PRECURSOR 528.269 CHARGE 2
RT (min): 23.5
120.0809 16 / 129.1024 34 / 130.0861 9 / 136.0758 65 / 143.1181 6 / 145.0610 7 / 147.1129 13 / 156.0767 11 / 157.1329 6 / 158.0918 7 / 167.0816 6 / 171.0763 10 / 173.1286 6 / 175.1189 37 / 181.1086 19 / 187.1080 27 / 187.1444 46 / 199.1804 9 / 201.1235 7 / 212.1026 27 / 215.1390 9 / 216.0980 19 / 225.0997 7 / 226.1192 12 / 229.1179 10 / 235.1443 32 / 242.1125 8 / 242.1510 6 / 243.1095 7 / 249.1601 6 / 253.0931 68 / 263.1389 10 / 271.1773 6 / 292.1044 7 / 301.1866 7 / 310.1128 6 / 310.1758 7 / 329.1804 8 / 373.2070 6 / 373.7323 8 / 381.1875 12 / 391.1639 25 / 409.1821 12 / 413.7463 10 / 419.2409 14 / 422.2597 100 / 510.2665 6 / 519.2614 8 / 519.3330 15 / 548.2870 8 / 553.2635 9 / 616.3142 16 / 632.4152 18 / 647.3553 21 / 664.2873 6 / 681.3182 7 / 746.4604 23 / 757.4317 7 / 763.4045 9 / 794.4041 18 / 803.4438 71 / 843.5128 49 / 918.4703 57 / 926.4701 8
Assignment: HDGVVEMIR
Assignment confidence: very strong
Modified residues: none
Chemical formula: C44H74N14O14S
Intensity explained: 30%
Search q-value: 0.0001
From protein: Na(+)/H(+) exchange regulatory cofactor NHE-RF3 (Pdzk1, Q9JIL4)
Location: 301-309
Taxon: Mus musculus
Specificity: one end was not made by the enzyme
Order not shown by the fragments: M7-I8
Peak identities: 175.12 = y1, 419.24 = y3, 548.29 = y4, 647.36 = y5, 803.44 = y7, 918.47 = y8, 253.09 = b2, 310.11 = b3, 409.18 = b4, 158.09 = y1-NH3, 271.18 = y2-NH3, 292.10 = b3-H2O, 225.10 = a2, 381.19 = a4, 519.26 = precursor-H2O++

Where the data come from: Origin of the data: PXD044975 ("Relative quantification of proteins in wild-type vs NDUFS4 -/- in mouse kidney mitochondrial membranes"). The material is from Mus musculus. Conditions of this sample: material: kidney mitochondrial membranes; genotype: Ndufs4 knockout (-/-); health: Leigh syndrome model; time: age 4-5 weeks. Protease for the digest: trypsin. Fragment spectra were generated by HCD and measured on Q Exactive HF.